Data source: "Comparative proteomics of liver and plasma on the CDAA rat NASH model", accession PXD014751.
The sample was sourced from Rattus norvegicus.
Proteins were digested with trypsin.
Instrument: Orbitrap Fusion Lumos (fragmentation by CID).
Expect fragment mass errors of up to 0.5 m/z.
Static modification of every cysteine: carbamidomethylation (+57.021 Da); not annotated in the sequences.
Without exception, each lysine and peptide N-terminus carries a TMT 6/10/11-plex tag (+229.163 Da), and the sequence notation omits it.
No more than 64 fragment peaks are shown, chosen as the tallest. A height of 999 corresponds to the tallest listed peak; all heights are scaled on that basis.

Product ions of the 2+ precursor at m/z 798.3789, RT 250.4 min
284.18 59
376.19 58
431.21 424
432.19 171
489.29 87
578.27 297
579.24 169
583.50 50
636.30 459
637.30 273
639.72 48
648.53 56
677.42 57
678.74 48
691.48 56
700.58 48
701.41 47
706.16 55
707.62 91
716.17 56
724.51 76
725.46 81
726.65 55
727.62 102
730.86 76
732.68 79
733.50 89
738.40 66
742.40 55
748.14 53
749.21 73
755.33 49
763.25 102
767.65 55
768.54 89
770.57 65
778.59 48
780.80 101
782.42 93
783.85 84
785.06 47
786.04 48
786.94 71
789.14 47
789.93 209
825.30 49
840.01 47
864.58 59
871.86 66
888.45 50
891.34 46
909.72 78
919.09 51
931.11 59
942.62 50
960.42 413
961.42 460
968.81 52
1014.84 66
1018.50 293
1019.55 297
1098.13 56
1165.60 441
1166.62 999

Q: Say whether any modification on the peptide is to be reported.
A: No, none to report.

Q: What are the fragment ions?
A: y3 431.21; b3 489.29; y4 578.27; b4 636.30; b5 733.50; y8 960.42; b8 1018.50; b9 1165.60

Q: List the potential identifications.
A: MAGFPPGMFPWE
Probability correct: 0.98

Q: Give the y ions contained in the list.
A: y3, y4 and y8.

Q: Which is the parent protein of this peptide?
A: Sulfotransferase 2A1 (Sult2a1, P15709), residues 273 to 284; number of other genes with the same peptide: 2.

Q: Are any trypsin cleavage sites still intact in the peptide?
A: None were missed.